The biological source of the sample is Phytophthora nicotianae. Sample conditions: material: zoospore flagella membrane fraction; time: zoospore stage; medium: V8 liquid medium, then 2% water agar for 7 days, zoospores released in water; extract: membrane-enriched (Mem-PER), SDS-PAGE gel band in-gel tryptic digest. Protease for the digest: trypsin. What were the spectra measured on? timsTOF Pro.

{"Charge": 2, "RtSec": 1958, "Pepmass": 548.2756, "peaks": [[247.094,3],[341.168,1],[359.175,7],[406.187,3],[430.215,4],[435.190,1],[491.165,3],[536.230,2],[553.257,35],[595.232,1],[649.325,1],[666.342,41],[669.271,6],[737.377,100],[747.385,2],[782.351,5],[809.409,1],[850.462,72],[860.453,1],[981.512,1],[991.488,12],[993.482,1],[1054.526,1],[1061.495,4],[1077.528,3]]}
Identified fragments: 406.187 y3 | 553.257 y4 | 666.342 y5 | 737.377 y6 | 850.462 y7 | 981.512 y8 | 359.175 b3 | 430.215 b4 | 536.230 y4-NH3 | 341.168 b3-H2O
Call: NMLAIFC(cam)AR [very strong, 99%]
Mods: carbamidomethylation on C7
Formula: C47H78N14O12S2
Calculated mass: 1094.5365 Da
Precursor error: +0.1 ppm
Cleavages seen: 6 of 8
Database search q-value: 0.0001
Observed mass: 1094.537 Da